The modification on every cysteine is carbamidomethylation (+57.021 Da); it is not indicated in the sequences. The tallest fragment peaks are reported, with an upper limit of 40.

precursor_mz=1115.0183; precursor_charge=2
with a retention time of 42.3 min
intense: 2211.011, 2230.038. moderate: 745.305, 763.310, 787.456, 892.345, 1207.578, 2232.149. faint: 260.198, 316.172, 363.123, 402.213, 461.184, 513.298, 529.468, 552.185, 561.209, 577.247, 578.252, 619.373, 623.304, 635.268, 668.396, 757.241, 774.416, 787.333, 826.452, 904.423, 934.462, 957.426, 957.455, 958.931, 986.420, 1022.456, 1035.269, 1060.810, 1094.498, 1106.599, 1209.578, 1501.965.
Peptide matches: {"MALTCGEESEGYNGIEDLLK": "90%"}
PTMs: only the fixed ones
Share of listed intensity explained: 20%
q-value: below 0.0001
Residues the ladder does not order: M1-L3, T4-C5, G6-E7, S9-N13, G14-L18, L19-K20
Interpreted peaks:
m/z 260.198: y2
m/z 316.172: b3
m/z 577.247: b5
m/z 745.305: b7-H2O
m/z 763.310: b7
m/z 787.456: y7
m/z 892.345: b8
m/z 957.426: y17²⁺

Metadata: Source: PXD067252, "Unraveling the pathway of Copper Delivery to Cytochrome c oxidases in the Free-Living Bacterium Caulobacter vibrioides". The sample under study is from Caulobacter vibrioides NA1000. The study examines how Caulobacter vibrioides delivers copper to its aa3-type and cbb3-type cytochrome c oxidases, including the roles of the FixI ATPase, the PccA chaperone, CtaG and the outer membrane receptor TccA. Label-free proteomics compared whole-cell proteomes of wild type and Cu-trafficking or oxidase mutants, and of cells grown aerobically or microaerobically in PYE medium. Sample details: strain: NA1000; material: whole cells. The proteins had been digested by trypsin. Note that the instrument was timsTOF Pro.